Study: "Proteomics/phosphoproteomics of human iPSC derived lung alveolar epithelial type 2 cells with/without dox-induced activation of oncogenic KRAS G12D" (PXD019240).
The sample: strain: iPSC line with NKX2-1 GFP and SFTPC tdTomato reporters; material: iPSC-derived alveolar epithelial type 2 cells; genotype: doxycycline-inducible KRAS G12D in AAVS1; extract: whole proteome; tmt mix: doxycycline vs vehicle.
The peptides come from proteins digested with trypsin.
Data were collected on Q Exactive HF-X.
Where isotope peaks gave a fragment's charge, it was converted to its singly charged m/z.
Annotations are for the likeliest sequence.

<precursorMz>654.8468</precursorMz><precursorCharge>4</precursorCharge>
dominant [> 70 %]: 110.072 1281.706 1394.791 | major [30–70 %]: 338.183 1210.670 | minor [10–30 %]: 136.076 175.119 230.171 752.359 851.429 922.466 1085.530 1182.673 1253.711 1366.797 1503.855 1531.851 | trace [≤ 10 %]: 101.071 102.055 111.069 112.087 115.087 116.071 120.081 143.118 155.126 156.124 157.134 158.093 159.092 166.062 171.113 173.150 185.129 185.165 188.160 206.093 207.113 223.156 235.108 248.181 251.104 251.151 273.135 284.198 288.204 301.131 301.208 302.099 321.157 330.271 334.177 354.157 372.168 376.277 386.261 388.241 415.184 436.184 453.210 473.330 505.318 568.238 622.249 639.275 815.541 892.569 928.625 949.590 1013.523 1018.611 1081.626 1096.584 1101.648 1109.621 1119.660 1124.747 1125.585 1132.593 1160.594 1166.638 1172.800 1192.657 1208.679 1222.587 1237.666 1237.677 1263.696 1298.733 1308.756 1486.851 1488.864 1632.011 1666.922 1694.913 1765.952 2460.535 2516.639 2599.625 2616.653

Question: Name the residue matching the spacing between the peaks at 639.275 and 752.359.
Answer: Observed 113.084, residue mass 113.084, matched to leucine or isoleucine (L/I).

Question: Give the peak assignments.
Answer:
175.12 y1
338.18 y2
453.21 y3
568.24 y4
639.28 y5
752.36 y6
851.43 y7
922.47 y8
1085.53 y9
1222.59 y10
301.21 b1
388.24 b2
892.57 b4
949.59 b5
1109.62 b6
1210.67 b7
1281.71 b8
1394.79 b9
1531.85 b10
1694.91 b11
1765.95 b12
158.09 y1-17
321.16 y2-17
436.18 y3-17
622.25 y5-17
1192.66 b7-18
1263.70 b8-18
1081.63 a6
1182.67 a7
1253.71 a8
1366.80 a9
1503.86 a10
1666.92 a11
143.12 AV-28 internal
157.13 AL-28 internal
171.11 AV internal
185.13 AL internal
207.11 SF-28 internal
223.16 LH-28 internal
235.11 SF internal
251.15 LH internal
273.14 HY-28 internal
284.20 AVL internal
301.13 HY internal
302.10 ADD internal
334.18 YAV internal
372.17 HYA internal
415.18 LADD internal
110.07 imm H
112.09 imm R-17
120.08 imm F
136.08 imm Y
230.17 cleaved tag

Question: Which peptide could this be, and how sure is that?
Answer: [TMT6plex]-ASFK[TMT6plex]GC[Carbamidomethyl]TALHYAVLADDYR [0.99]

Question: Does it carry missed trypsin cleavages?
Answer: The sequence shows 1: after K4.

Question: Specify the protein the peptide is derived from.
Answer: Mitochondrial disaggregase (CLPB, Q9H078), residues 262 to 280.

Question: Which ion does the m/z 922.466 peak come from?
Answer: m/z 922.466 is y8: the last 8 residues (AVLADDYR), charge 1+.